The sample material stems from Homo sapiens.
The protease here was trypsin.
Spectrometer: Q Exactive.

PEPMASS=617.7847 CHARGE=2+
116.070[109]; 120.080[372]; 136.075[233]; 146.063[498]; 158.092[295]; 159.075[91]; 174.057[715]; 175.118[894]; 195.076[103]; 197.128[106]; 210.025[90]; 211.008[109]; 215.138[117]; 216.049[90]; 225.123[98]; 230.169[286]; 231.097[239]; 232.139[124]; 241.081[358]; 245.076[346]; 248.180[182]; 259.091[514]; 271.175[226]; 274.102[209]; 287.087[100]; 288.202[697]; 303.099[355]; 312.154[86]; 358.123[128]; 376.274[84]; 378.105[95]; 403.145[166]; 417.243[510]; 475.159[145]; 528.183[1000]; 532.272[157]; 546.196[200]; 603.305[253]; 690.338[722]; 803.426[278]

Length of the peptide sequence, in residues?
Number of residues: 10.

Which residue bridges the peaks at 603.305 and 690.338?
A gap of 87.033 fits serine (S), residue mass 87.032.

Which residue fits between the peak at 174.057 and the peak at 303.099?
Gap of 129.042 observed, consistent with residue mass 129.043 for glutamate (E).

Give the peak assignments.
  146.06 a1
  158.09 y1-17
  159.08 SA internal
  174.06 b1
  175.12 y1
  231.10 EE-28 internal
  241.08 EE-18 internal
  245.08 DE internal
  259.09 EE internal
  271.18 y2-17
  274.10 SAD internal
  288.20 y2
  303.10 b2
  403.15 SADE internal
  417.24 y3
  532.27 y4
  603.31 y5
  690.34 y6
  803.43 y7

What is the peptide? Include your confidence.
(ac)-MEELSADEIR (very strong, 99%)

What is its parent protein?
Ubiquitin conjugation factor E4 B (UBE4B, O95155), residues 1 to 10.

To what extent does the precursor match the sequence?
The theoretical value, m/z 617.7846, yields a relative error of +0.1 ppm.